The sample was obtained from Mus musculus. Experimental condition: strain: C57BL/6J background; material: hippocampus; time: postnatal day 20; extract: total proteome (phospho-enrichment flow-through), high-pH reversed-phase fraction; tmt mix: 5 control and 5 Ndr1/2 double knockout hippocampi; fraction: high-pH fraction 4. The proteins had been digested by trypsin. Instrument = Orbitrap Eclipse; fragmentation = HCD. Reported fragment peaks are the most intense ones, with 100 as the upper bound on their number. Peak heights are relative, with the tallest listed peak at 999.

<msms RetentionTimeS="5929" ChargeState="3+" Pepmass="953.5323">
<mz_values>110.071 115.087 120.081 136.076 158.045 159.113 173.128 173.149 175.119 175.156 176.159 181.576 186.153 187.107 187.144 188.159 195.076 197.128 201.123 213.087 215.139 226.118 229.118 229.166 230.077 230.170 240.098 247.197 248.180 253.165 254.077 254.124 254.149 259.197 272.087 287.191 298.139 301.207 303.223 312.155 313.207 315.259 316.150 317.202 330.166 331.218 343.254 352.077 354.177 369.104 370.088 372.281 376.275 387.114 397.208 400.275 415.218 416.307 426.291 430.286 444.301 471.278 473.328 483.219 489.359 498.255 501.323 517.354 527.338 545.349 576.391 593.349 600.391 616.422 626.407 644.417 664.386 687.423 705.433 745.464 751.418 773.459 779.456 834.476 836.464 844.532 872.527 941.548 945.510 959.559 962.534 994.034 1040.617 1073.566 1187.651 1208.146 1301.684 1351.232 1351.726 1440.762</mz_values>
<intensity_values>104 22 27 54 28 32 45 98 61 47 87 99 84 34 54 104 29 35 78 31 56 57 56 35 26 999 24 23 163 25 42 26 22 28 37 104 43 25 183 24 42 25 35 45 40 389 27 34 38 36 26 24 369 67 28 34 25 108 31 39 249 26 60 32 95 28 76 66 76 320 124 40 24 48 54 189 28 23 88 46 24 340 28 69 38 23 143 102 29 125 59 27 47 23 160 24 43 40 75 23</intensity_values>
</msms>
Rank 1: [TMT6plex]-TLTVEVSVETIRNPQQEESLK[TMT6plex]
Confidence: very high
Modified residues: a TMT 6/10/11-plex tag on the N-terminus and a TMT 6/10/11-plex tag on K21
Error: -1.8 ppm
Bond coverage: 14 of 20
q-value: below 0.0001
Protein match: BAG family molecular chaperone regulator 2 (Bag2, Q91YN9)
Position in protein: 91-111
Neutral mass: 2857.575 Da
Assignments: 159.113 -> internal VS-CO, 173.128 -> internal TV-CO, 187.107 -> internal VS, 187.144 -> internal LT-CO, 197.128 -> internal LT-H2O, 201.123 -> internal TV, 215.139 -> internal LT, 226.118 -> internal PQ, 229.118 -> internal VE, 230.170 -> cleaved tag, 298.139 -> internal EVS-H2O, 303.223 -> a1+, 312.155 -> internal TVE-H2O, 316.150 -> internal EVS, 330.166 -> internal TVE, 331.218 -> b1+, 354.177 -> internal PQQ, 376.275 -> y1+, 415.218 -> internal VEVS, 416.307 -> a2+, 426.291 -> b2-H2O+, 444.301 -> b2+, 483.219 -> internal PQQE, 489.359 -> y2+, 517.354 -> a3+, 527.338 -> b3-H2O+, 545.349 -> b3+, 576.391 -> y3+, 616.422 -> a4+, 626.407 -> b4-H2O+, 644.417 -> b4+, 687.423 -> y4-H2O+, 705.433 -> y4+, 745.464 -> a5+, 773.459 -> b5+, 779.456 -> b12++, 834.476 -> y5+, 844.532 -> a6+, 872.527 -> b6+, 941.548 -> b7-H2O+, 945.510 -> y6-NH3+, 959.559 -> b7+, 962.534 -> y6+, 994.034 -> y15++, 1040.617 -> b8-H2O+, 1073.566 -> y7-NH3+, 1208.146 -> y19++, 1301.684 -> y9+, 1440.762 -> y10-NH3+